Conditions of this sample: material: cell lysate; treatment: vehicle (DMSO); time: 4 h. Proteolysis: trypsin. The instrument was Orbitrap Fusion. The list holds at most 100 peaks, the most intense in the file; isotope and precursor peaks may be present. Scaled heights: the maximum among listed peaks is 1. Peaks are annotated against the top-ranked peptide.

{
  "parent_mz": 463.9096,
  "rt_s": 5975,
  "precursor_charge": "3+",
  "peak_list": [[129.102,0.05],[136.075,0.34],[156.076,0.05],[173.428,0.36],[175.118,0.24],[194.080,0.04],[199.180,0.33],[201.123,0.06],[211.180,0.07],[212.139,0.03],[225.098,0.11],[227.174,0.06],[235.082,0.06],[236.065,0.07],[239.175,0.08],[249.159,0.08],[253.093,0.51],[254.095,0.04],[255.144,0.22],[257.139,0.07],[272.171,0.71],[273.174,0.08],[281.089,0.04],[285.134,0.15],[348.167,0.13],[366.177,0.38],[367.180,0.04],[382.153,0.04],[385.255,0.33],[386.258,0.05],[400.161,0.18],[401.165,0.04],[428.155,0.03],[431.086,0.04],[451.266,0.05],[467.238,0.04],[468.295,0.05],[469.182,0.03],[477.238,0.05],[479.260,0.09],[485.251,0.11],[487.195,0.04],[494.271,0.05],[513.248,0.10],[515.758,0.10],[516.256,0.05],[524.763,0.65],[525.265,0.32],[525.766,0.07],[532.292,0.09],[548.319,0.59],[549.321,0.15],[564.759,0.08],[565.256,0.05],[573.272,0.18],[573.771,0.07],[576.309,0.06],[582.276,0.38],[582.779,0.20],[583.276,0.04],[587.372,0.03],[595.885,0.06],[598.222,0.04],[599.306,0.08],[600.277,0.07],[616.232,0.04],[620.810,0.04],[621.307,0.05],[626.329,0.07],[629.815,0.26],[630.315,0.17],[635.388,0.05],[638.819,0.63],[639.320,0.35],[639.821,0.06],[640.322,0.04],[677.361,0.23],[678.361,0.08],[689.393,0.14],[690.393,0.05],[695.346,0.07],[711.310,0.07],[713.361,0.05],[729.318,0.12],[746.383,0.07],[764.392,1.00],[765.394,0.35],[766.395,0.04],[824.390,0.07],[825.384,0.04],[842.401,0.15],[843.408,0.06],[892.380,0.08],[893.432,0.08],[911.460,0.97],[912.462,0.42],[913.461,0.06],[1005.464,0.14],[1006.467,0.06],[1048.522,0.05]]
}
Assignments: 175.118 -> y1 +R, 272.171 -> y2 +P, 385.255 -> y3 +L, 548.319 -> y4 +Y, 677.361 -> y5 +E, 764.392 -> y6 +S, 911.460 -> y7 +F, 1048.522 -> y8 +H, 524.763 -> y8++, 582.276 -> y9++ +D, 638.819 -> y10++ +L, 227.174 -> b2 +IL, 479.260 -> b4 +DH, 626.329 -> b5 +F, 713.361 -> b6 +S, 842.401 -> b7 +E, 1005.464 -> b8 +Y, 255.144 -> y2-NH3, 746.383 -> y6-H2O, 515.758 -> y8-H2O++, 573.272 -> y9-H2O++, 629.815 -> y10-H2O++, 695.346 -> b6-H2O, 824.390 -> b7-H2O, 199.180 -> a2, 451.266 -> a4, 225.098 -> internal-DH-CO, 253.093 -> internal-DH, 257.139 -> internal-HF-CO, 285.134 -> internal-HF, 366.177 -> internal-LDH, 400.161 -> internal-DHF, 487.195 -> internal-DHFS, 513.248 -> internal-LDHF, 136.075 -> immonium Y, 254.095 -> internal-DH M+1, 273.174 -> y2 M+1, 367.180 -> internal-LDH M+1, 386.258 -> y3 M+1, 401.165 -> internal-DHF M+1, 516.256 -> y8-H2O++ M+1, 525.265 -> y8++ M+1, 525.766 -> y8++ M+2, 549.321 -> y4 M+1, 573.771 -> y9-H2O++ M+1, 582.779 -> y9++ M+1, 583.276 -> y9++ M+2, 630.315 -> y10-H2O++ M+1, 639.320 -> y10++ M+1, 639.821 -> y10++ M+2, 640.322 -> y10++ M+3, 678.361 -> y5 M+1, 765.394 -> y6 M+1, 766.395 -> y6 M+2, 843.408 -> b7 M+1, 912.462 -> y7 M+1, 913.461 -> y7 M+2, 1006.467 -> b8 M+1
Plausible peptides:
#1 ILDHFSEYLPR (99%)
Formula: C65H96N16O18
Monoisotopic mass: 1388.7089 Da
Error: -1.4 ppm
Bond coverage: 10 of 10
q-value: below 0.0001
Precursor neutral mass: 1388.707 Da
Residues whose order the peaks leave open: none